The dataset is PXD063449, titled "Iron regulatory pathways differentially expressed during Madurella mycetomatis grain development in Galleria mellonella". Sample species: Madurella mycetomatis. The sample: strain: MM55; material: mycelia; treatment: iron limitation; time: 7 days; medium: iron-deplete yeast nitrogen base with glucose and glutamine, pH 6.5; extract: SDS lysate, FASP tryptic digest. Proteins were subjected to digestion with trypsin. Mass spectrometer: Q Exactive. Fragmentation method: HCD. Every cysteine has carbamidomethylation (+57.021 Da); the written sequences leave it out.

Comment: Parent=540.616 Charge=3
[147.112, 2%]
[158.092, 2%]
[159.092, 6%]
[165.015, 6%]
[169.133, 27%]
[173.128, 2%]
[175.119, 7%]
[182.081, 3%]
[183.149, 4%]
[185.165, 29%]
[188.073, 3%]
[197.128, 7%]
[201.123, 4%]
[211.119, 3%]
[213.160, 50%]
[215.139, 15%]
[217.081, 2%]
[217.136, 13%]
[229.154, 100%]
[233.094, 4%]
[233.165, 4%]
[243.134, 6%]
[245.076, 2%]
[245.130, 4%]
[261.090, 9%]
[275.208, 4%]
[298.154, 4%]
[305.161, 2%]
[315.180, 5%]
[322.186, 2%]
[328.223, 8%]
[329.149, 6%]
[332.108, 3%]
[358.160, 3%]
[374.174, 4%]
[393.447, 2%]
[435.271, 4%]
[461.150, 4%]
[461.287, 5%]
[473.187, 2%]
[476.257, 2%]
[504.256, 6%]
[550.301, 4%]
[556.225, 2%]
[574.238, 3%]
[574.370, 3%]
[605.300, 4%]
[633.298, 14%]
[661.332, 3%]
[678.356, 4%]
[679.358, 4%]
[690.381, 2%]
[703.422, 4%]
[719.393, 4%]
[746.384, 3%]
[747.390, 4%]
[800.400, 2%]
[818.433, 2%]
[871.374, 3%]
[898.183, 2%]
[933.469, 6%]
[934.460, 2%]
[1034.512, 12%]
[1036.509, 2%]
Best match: LMELVTDDELWKK - fairly high, 90%
PTMs: none; Elemental formula: C73H118N16O23S; Intensity explained: 14%; Protein's organism: Madurella mycetomatis
Annotated peaks:
147.112  y1
159.092  W immonium
217.136  a2
245.130  b2
275.208  y2
374.174  b3
461.287  y3
574.370  y4
679.358  y11-18^2+
703.422  y5
818.433  y6
933.469  y7
1034.512  y8